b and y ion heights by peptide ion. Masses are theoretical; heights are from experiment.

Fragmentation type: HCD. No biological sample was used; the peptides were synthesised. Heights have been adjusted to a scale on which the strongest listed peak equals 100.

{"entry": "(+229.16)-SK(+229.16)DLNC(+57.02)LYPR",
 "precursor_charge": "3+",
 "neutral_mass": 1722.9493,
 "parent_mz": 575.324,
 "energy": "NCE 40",
 "mz": [175.119, 272.172, 317.202, 337.734, 395.247, 435.235, 451.789, 508.811, 548.319, 588.826, 645.368, 704.384, 708.350, 726.900, 789.487, 822.393, 935.477, 1050.504, 1176.645],
 "intensity": [26, 26, 7, 3, 100, 11, 19, 53, 9, 68, 24, 5, 9, 7, 2, 8, 23, 3, 1],
 "assignment": ["y1", "y2", "b1", "b2^2+", "b3^2+", "y3", "b4^2+", "b5^2+", "y4", "b6^2+", "b7^2+", "y9^2+", "y5", "b8^2+", "b3", "y6", "y7", "y8", "b6"]}

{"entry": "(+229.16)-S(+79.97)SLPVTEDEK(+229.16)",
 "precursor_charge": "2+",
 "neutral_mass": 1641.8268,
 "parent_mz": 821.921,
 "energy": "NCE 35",
 "mz": [376.276, 397.169, 425.721, 484.201, 505.318, 523.782, 597.285, 620.345, 749.388, 793.406, 850.436, 949.504, 1046.557, 1138.523, 1159.641, 1246.673],
 "intensity": [56, 26, 2, 10, 100, 7, 29, 29, 18, 6, 42, 12, 99, 3, 11, 13],
 "assignment": ["y1", "b1", "y5^2+", "b2", "y2", "y7^2+", "b3", "y3", "y4", "b5", "y5", "y6", "y7", "b8", "y8", "y9"]}

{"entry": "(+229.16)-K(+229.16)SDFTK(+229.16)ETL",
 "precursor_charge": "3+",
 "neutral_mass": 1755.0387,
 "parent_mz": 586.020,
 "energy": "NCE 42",
 "mz": [132.102, 233.150, 294.218, 337.734, 395.247, 468.781, 519.305, 587.428, 719.450, 789.487, 820.498, 936.555, 967.566, 1037.603, 1082.593, 1169.625],
 "intensity": [3, 4, 6, 3, 100, 8, 8, 4, 8, 10, 6, 3, 12, 3, 3, 4],
 "assignment": ["y1", "y2", "b1^2+", "b2^2+", "b3^2+", "b4^2+", "b5^2+", "b1", "y4", "b3", "y5", "b4", "y6", "b5", "y7", "y8"]}

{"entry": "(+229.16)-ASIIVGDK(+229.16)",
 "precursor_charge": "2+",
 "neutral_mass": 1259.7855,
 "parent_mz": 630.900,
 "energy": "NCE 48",
 "mz": [301.207, 376.276, 388.239, 491.303, 501.323, 548.324, 614.407, 647.393, 713.476, 760.477, 885.524, 960.593],
 "intensity": [42, 42, 100, 4, 54, 15, 22, 10, 3, 4, 2, 1],
 "assignment": ["b1", "y1", "b2", "y2", "b3", "y3", "b4", "y4", "b5", "y5", "b7", "y7"]}

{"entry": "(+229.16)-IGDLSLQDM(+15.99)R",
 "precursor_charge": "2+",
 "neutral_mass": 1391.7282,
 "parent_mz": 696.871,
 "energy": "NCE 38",
 "mz": [175.119, 322.154, 343.254, 400.276, 515.303, 628.387, 715.419, 828.503, 956.561, 1071.588],
 "intensity": [38, 62, 41, 9, 100, 18, 32, 15, 9, 44],
 "assignment": ["y1", "y2", "b1", "b2", "b3", "b4", "b5", "b6", "b7", "b8"]}

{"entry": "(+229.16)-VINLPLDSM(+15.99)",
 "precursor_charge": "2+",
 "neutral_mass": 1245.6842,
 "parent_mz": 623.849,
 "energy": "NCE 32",
 "mz": [166.053, 253.085, 329.239, 368.112, 442.323, 481.196, 556.366, 578.249, 669.450, 691.333, 766.502, 879.586, 994.613, 1081.646],
 "intensity": [44, 44, 10, 13, 12, 2, 54, 23, 100, 1, 6, 31, 39, 10],
 "assignment": ["y1", "y2", "b1", "y3", "b2", "y4", "b3", "y5", "b4", "y6", "b5", "b6", "b7", "b8"]}

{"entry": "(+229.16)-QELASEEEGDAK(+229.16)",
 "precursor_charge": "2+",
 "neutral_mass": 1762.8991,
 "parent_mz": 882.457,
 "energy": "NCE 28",
 "mz": [358.229, 376.276, 447.313, 487.271, 562.340, 600.355, 619.361, 671.393, 748.404, 758.425, 877.446, 887.467, 1006.489, 1016.510, 1093.521, 1145.552, 1164.558, 1277.642, 1317.601, 1388.638, 1406.685],
 "intensity": [20, 14, 100, 26, 3, 22, 16, 19, 9, 6, 11, 11, 4, 7, 11, 7, 11, 7, 26, 4, 5],
 "assignment": ["b1", "y1", "y2", "b2", "y3", "b3", "y4", "b4", "y5", "b5", "y6", "b6", "y7", "b7", "y8", "b8", "y9", "y10", "b10", "b11", "y11"]}

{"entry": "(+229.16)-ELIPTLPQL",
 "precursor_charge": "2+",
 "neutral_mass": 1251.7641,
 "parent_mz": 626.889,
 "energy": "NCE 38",
 "mz": [132.102, 260.160, 357.213, 359.213, 470.297, 472.297, 585.381, 682.434, 783.481, 896.565],
 "intensity": [2, 11, 60, 14, 2, 49, 100, 4, 43, 16],
 "assignment": ["y1", "y2", "y3", "b1", "y4", "b2", "b3", "b4", "b5", "b6"]}

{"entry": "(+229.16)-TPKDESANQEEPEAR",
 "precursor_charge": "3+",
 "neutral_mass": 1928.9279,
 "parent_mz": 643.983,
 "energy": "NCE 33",
 "mz": [175.119, 246.156, 336.200, 400.721, 444.237, 472.251, 536.777, 600.807, 601.294, 671.393, 730.337, 800.435, 858.395, 887.467, 958.504, 972.438, 1043.475, 1130.507],
 "intensity": [30, 52, 29, 11, 9, 100, 8, 17, 62, 11, 70, 11, 37, 21, 9, 44, 11, 22],
 "assignment": ["y1", "y2", "b4^2+", "b5^2+", "b6^2+", "y4", "b8^2+", "b9^2+", "y5", "b4", "y6", "b5", "y7", "b6", "b7", "y8", "y9", "y10"]}

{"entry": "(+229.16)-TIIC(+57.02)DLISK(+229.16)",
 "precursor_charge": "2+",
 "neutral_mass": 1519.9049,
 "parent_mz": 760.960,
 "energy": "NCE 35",
 "mz": [331.218, 376.276, 444.302, 463.308, 557.386, 576.392, 689.476, 717.417, 804.503, 832.444, 945.528, 964.534, 1058.612, 1077.618, 1145.644, 1190.702],
 "intensity": [95, 49, 100, 98, 48, 30, 55, 11, 15, 58, 22, 29, 17, 21, 5, 9],
 "assignment": ["b1", "y1", "b2", "y2", "b3", "y3", "y4", "b4", "y5", "b5", "b6", "y6", "b7", "y7", "b8", "y8"]}

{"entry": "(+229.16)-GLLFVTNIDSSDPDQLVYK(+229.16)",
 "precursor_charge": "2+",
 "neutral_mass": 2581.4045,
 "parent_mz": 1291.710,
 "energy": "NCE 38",
 "mz": [287.192, 376.276, 400.276, 513.360, 539.339, 638.407, 660.428, 751.492, 759.497, 860.544, 879.550, 974.587, 994.577, 1087.671, 1091.630, 1202.698, 1206.657, 1289.730, 1293.689, 1376.762, 1380.721, 1491.789, 1495.748, 1608.832, 1703.869, 1722.875, 1823.922, 1831.927],
 "intensity": [25, 41, 63, 87, 68, 30, 100, 16, 48, 21, 25, 30, 3, 12, 65, 19, 4, 5, 3, 2, 8, 22, 5, 3, 3, 2, 2, 2],
 "assignment": ["b1", "y1", "b2", "b3", "y2", "y3", "b4", "y4", "b5", "b6", "y5", "b7", "y6", "b8", "y7", "b9", "y8", "b10", "y9", "b11", "y10", "b12", "y11", "y12", "b14", "y13", "y14", "b15"]}

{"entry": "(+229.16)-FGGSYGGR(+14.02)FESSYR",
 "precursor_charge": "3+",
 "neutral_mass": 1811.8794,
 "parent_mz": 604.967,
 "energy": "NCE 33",
 "mz": [175.119, 321.148, 338.182, 377.239, 394.682, 425.214, 434.260, 479.741, 508.251, 512.246, 513.272, 578.314, 586.806, 641.289, 651.327, 690.321, 694.843, 718.831, 738.359, 741.377, 788.357, 798.398, 819.891, 855.420],
 "intensity": [100, 16, 8, 20, 8, 9, 6, 4, 5, 68, 33, 60, 7, 32, 54, 10, 26, 68, 100, 13, 58, 21, 85, 19],
 "assignment": ["y1", "y5^2+", "y2", "b1", "y6^2+", "y3", "b2", "y7^2+", "y8^2+", "y4", "b8^2+", "b4", "b9^2+", "y5", "b10^2+", "y12^2+", "b11^2+", "y13^2+", "b12^2+", "b5", "y6", "b6", "b13^2+", "b7"]}

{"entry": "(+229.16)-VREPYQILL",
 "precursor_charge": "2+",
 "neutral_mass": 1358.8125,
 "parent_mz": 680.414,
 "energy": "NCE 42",
 "mz": [132.102, 245.186, 329.239, 356.221, 437.753, 485.340, 501.782, 558.324, 614.382, 614.866, 874.498, 875.487, 1002.557, 1115.641],
 "intensity": [3, 10, 4, 5, 16, 5, 100, 10, 4, 2, 8, 2, 15, 2],
 "assignment": ["y1", "y2", "b1", "b4^2+", "b5^2+", "b2", "b6^2+", "b7^2+", "b3", "b8^2+", "b5", "y7", "b6", "b7"]}